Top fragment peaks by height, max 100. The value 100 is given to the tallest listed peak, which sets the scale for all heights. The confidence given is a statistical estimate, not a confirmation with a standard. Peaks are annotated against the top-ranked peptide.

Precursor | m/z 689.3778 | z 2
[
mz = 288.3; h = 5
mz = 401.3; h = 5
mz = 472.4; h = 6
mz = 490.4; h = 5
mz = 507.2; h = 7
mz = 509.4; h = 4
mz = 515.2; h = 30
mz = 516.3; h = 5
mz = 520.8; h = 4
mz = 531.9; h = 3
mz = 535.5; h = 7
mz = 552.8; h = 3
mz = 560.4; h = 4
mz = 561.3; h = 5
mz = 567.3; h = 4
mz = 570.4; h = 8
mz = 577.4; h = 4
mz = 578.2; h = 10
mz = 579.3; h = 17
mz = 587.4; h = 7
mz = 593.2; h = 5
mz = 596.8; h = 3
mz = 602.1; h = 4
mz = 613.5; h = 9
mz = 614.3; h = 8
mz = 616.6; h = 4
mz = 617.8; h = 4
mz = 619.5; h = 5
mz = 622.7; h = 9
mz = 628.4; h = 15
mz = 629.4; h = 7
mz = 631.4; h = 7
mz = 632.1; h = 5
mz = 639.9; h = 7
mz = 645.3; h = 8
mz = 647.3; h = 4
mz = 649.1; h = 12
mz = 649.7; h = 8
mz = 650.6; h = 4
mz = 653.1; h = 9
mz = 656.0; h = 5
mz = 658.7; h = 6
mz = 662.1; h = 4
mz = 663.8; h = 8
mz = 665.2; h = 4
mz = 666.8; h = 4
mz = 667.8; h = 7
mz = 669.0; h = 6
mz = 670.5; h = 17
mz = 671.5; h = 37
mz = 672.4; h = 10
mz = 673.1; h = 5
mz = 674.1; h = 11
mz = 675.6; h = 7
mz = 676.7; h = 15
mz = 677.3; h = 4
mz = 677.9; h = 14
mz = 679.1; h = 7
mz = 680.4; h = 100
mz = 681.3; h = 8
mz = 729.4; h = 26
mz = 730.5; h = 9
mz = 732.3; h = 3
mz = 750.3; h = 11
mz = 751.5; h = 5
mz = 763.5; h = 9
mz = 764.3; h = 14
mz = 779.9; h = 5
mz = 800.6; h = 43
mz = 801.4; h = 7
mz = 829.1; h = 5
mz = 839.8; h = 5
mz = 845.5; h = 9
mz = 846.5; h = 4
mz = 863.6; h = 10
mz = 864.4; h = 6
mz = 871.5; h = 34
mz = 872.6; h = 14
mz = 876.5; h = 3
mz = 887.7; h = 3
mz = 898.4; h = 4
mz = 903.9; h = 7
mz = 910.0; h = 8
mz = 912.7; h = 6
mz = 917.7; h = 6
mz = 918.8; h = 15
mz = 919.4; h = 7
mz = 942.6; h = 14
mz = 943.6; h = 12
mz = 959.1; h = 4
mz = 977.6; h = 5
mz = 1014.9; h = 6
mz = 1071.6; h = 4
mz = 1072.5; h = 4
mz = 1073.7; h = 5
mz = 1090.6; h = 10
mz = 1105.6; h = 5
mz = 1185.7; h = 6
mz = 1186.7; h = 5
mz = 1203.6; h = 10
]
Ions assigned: 288.3 [y2 +LR] | 401.3 [y3 +L] | 515.2 [y4 +N] | 628.4 [y5 +L] | 729.4 [y6 +T] | 800.6 [y7 +A] | 871.5 [y8 +A] | 942.6 [y9 +A] | 579.3 [y11²⁺ +SQ] | 507.2 [b5] | 578.2 [b6 +A] | 750.3 [b8 +AT] | 1090.6 [b11 +LNL] | 1203.6 [b12 +L] | 561.3 [b6-NH3] | 631.4 [b7-H2O] | 732.3 [b8-H2O] | 680.4 [precursor-H2O²⁺] | 516.3 [y4 13C] | 629.4 [y5 13C] | 730.5 [y6 13C] | 751.5 [b8 13C] | 801.4 [y7 13C] | 872.6 [y8 13C]
Leading candidate: GYSQAAATLNLLR
Reliability: firm
Modifications: none; Chemical formula: C60H100N18O19; Share of listed intensity explained: 43%; Bonds covered: 10 of 12; Stretches of unproven order: G1-Y2, S3-Q4

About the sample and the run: Sample source (organism): Ceratopteris richardii. Conditions of this sample: run type: fraction series; material: frond extract; extract: native extract, size exclusion chromatography. The protease here was trypsin. The measurements were made on Orbitrap Fusion. Expect fragment mass errors of up to 0.5 m/z.